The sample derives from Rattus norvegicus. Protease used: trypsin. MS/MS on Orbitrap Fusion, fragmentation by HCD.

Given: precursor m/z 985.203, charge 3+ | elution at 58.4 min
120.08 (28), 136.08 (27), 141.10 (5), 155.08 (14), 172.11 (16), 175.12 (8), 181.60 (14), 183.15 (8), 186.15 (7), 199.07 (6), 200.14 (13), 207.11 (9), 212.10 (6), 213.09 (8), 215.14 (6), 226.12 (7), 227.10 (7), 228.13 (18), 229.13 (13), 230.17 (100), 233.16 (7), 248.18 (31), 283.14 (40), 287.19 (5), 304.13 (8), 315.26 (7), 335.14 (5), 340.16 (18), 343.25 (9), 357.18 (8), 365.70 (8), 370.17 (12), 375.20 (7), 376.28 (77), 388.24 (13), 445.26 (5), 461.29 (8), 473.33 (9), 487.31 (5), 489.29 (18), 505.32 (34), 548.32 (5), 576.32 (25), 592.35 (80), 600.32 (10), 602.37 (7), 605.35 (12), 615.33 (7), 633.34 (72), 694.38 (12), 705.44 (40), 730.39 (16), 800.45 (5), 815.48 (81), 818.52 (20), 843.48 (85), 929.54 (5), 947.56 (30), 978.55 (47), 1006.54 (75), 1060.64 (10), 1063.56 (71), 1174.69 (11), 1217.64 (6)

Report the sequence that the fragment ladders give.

The precursor, m/z 985.203 with charge state 3+, has neutral mass 2952.587 Da.

y series, reading in from the C-terminus, initial value water plus a proton (19.018):
y1 376.28: +357.26 = K(+229.16)
y2 505.32: +129.04 = E
y3 592.35: +87.03 = S
y4 705.44: +113.09 = L/I
y5 818.52: +113.08 = L/I
y6 947.56: +129.04 = E
y7 1060.64: +113.08 = L/I
y8 1174.69: +114.05 = N
From the last y ion to the intact peptide (MH+): 1778.90 = a stretch of undetermined residues

We read the b series from the N-terminus, starting from a proton (1.007):
b1 287.19: +286.18 = G with the terminal +229.16
b2 388.24: +101.05 = T
b3 489.29: +101.05 = T
b4 576.32: +87.03 = S
b5 633.34: +57.02 = G
b6 730.39: +97.05 = P
b7 843.48: +113.09 = L/I
b8 1006.54: +163.06 = Y
b9 1063.56: +57.02 = G
b11 1217.64: +154.08 = maybe G + P; order not shown

The complement of y 1174.69 lies 562.27 from b 1217.64: a stretch of undetermined residues

So far the sequence reads [+229.1629]-GTTSGPLYG(154.08 Da)(562.27 Da)NLELLSEK[+229.1629], with masses in place of the unread parts. L stands for leucine or isoleucine, which have the same mass.

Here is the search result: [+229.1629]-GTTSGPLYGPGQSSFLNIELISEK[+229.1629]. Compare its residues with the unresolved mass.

154.08 Da is PG, whose residues add up to 154.074.
562.27 Da is QSSFL, whose residues add up to 562.275.
Its calculated mass is 2952.585 Da, and the precursor gives 2952.587.

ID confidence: 99%
Peak labels: {"230.17": "intact tag", "843.48": "b7", "815.48": "a7", "592.35": "y3", "376.28": "y1", "1006.54": "b8", "633.34": "b5", "1063.56": "b9", "978.55": "a8", "705.44": "y4", "283.14": "int PGQ", "505.32": "y2", "947.56": "y6", "120.08": "immonium F", "136.08": "immonium Y", "576.32": "b4", "818.52": "y5", "489.29": "b3", "228.13": "int LN", "340.16": "int GPGQ", "730.39": "b6", "155.08": "int GP", "200.14": "int LN-CO", "388.24": "b2", "605.35": "a5", "370.17": "int PGQS", "1174.69": "y8", "1060.64": "y7", "357.18": "int NIE", "461.29": "a3", "615.33": "b5-H2O", "375.20": "int FLN", "1217.64": "b11", "212.10": "int GPG", "287.19": "b1", "487.31": "y2-H2O", "548.32": "a4", "929.54": "y6-H2O"}